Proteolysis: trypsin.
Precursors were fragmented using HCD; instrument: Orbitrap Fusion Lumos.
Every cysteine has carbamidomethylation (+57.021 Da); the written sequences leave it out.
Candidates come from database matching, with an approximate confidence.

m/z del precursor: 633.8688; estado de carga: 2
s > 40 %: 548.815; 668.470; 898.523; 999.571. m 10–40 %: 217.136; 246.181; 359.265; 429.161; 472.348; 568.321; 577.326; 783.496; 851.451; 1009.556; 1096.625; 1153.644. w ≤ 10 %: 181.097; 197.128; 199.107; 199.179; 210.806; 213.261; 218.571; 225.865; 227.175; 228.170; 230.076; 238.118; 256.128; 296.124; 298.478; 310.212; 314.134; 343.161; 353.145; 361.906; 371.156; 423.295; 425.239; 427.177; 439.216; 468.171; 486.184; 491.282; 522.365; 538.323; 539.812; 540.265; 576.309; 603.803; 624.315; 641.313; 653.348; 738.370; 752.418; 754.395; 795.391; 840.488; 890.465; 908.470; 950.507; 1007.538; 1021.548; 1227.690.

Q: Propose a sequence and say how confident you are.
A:
  LGPTDDPVLLVK	very high, 99%

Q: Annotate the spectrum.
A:
ion	m/z
int PT-H2O	181.097
int PV	197.128
int PT	199.107
int LL-CO	199.179
int LL	227.175
y2-H2O	228.170
int GPT-H2O	238.118
y2	246.181
int GPT	256.128
int PTD-H2O	296.124
int PVL	310.212
int PTD	314.134
y3	359.265
int GPTD	371.156
int PVLL	423.295
int DPVL	425.239
int PTDD	429.161
y4	472.348
y9-H2O++	491.282
int PVLLV	522.365
y10-H2O++	539.812
y10++	548.815
y11-H2O++	568.321
y11++	577.326
y6	668.470
y7	783.496
b8	795.391
b9-H2O	890.465
y8	898.523
b9	908.470
y9	999.571
b10	1021.548
y10	1096.625
y11	1153.644